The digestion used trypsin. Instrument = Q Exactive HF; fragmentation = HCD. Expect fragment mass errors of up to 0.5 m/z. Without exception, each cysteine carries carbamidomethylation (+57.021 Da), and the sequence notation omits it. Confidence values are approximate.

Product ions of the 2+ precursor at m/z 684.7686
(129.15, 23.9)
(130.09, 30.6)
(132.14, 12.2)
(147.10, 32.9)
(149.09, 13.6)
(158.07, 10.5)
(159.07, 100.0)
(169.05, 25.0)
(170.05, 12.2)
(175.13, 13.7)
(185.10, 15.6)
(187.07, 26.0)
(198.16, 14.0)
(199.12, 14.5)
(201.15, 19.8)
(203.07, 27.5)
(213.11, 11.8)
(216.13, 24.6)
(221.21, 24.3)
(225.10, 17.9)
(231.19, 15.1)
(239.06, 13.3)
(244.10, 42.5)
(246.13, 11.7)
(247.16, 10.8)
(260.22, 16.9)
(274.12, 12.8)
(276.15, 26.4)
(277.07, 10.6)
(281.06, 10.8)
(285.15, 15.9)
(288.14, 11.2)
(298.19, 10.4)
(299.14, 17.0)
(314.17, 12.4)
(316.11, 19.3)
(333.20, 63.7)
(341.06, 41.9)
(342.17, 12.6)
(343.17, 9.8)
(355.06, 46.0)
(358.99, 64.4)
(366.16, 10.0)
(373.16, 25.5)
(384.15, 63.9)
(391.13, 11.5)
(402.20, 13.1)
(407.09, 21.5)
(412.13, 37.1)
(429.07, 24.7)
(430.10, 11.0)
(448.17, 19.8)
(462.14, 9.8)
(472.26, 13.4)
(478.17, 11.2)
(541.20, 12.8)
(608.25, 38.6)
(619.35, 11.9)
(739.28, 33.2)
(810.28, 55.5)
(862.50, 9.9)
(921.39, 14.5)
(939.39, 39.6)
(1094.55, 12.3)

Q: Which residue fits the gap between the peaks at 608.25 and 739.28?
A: gap=131.03; residue=methionine (M); residue mass=131.04

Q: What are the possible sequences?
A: EGGWEAMCDWK
P(correct): 99%

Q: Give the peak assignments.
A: 129.15 y1-H2O, 130.09 y1-NH3, 147.10 y1, 169.05 b2-H2O, 187.07 b2, 216.13 a3, 244.10 b3, 333.20 y2, 402.20 a4, 412.13 b4-H2O, 448.17 y3, 541.20 b5-H2O, 608.25 y4, 739.28 y5, 810.28 y6, 921.39 b8 or y7-H2O, 939.39 y7

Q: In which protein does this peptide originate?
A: ATP-binding cassette sub-family D member 1 (ABCD1, P33897), residues 592 to 602.

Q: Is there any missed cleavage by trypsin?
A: The peptide contains none.